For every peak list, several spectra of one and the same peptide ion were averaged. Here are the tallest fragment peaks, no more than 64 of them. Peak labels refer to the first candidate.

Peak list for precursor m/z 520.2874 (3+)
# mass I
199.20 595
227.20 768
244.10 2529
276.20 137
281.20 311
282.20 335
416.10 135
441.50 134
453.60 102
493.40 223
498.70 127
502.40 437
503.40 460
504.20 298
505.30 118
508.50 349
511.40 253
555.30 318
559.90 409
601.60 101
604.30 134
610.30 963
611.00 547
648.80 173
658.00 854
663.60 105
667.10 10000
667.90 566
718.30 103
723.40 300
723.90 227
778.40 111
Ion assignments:
199.20 → a2
227.20 → b2
555.30 → y5
559.90 → y10^2
610.30 → y11^2
658.00 → y12-H2O^2
667.10 → y12^2
723.40 → y13^2
Match: LLLTTGEIYPSSHK
Reliability: 99%
Modifications: none
Elemental formula: C71H115N17O22
Calculated mass: 1557.8403 Da
Protein: Pre-mRNA-splicing factor cwf11 (cwf11, O94508)
Position in protein: 1240-1253

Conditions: Source organism: Schizosaccharomyces pombe. How were the ions fragmented? By CID. Expect fragment mass errors of up to 0.5 m/z.